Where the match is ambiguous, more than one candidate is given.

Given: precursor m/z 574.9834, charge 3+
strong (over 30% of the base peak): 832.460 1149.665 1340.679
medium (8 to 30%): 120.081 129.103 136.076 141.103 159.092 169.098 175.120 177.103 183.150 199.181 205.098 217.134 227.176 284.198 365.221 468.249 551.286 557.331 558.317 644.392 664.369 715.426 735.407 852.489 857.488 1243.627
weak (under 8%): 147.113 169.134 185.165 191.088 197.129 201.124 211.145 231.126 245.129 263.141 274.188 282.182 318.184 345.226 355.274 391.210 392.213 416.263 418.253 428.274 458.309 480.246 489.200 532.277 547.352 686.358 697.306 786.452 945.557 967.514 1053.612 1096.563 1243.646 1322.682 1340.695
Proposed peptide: LLGVPFEDHAWLAVR
Assignment confidence: 0.99
Modifications: none
Explained intensity: 29%
Bonds covered: 13 of 14
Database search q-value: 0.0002
Species: Streptomyces rimosus
Stretches of unproven order: none
Fragment assignments: 120.081 imm F; 159.092 imm W; 175.120 y1; 199.181 a2; 227.176 b2; 274.188 y2; 284.198 b3; 345.226 y3; 458.309 y4; 489.200 internal-PFED; 644.392 y5; 715.426 y6; 852.489 y7; 967.514 y8; 1096.563 y9; 1243.627 y10; 1340.679 y11

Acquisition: The sample originates from Streptomyces rimosus subsp. rimosus. Sample conditions: material: cells. The digestion used trypsin. The measurements were made on Q Exactive HF. Charge deconvolution was applied to those fragments whose charge was readable.